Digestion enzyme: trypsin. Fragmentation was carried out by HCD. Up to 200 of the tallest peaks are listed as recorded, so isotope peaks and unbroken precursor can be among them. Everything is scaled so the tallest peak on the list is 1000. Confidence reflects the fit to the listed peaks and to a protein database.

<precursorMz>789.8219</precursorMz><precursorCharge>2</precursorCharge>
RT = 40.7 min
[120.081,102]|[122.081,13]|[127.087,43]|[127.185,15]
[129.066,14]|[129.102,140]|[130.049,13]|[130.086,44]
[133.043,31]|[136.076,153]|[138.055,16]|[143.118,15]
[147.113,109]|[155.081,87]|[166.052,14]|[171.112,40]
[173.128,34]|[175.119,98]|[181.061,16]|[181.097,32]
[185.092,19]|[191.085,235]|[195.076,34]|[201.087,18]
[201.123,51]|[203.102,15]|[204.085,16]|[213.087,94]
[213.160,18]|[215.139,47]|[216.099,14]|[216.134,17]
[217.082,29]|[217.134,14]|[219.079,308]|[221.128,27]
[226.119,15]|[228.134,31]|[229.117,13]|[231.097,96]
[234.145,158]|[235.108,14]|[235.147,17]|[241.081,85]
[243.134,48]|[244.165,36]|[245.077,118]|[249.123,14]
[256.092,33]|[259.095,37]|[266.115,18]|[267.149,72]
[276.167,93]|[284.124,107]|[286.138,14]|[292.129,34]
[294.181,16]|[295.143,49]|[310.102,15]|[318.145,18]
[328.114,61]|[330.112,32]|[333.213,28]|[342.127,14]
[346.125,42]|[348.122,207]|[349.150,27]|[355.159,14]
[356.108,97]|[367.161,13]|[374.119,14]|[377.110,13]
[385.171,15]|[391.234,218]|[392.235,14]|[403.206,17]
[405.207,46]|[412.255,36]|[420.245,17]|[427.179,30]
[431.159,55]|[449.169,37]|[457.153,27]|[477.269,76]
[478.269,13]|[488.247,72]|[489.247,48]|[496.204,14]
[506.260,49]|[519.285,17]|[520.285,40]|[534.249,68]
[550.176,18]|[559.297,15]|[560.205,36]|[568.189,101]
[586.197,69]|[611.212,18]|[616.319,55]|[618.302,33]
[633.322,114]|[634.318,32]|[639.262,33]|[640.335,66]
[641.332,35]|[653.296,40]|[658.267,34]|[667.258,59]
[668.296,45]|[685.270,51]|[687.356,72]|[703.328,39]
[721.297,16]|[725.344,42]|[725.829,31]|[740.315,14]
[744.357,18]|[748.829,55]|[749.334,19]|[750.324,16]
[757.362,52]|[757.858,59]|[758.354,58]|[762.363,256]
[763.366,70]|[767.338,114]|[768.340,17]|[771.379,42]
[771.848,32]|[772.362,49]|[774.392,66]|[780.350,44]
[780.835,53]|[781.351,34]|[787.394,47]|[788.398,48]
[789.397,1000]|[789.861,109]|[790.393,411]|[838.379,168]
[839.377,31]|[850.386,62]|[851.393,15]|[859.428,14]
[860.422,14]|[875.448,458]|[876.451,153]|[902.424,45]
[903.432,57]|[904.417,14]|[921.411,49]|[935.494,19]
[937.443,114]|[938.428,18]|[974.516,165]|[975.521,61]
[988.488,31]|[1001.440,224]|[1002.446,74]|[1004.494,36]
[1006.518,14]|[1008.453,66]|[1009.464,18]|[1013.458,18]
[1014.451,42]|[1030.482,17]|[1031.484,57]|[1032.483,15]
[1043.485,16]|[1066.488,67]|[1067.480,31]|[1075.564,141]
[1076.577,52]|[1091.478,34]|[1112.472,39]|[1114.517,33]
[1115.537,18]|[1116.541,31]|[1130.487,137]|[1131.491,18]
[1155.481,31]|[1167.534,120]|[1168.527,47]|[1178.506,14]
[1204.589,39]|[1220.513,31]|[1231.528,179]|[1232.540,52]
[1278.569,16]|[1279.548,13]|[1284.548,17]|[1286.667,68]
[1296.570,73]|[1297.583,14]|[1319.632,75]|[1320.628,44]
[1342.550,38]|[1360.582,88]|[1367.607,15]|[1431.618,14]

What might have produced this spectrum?
M(ox)AETEYANM(ox)DPFK [90%]

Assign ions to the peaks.
120.081 -> immonium F, 129.102 -> y1-H2O, 130.086 -> y1-NH3, 136.076 -> immonium Y, 147.113 -> y1, 155.081 -> b2-CH4SO, 191.085 -> a2, 219.079 -> b2, 284.124 -> b3-CH4SO, 294.181 -> y2, 330.112 -> b3-H2O, 348.122 -> b3, 349.150 -> internal YAN, 377.110 -> internal NM(ox)D, 385.171 -> b4-CH4SO, 391.234 -> y3, 392.235 -> y3+i, 431.159 -> b4-H2O, 449.169 -> b4, 488.247 -> y4-H2O, 489.247 -> y4-H2O+i, 506.260 -> y4, 560.205 -> b5-H2O, 653.296 -> y5, 767.338 -> y6, 768.340 -> y6+i, 838.379 -> y7, 839.377 -> y7+i, 937.443 -> y8-CH4SO, 1001.440 -> y8, 1002.446 -> y8+i, 1066.488 -> y9-CH4SO, 1112.472 -> y9-H2O, 1130.487 -> y9, 1131.491 -> y9+i, 1167.534 -> y10-CH4SO, 1231.528 -> y10, 1232.540 -> y10+i, 1296.570 -> y11-CH4SO, 1297.583 -> y11-CH4SO+i, 1342.550 -> y11-H2O, 1360.582 -> y11, 1367.607 -> y12-CH4SO, 1431.618 -> y12

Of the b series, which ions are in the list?
b2, b3 and b4.

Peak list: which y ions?
y1, y2, y3, y4, y5, y6, y7, y8, y9, y10, y11 and y12.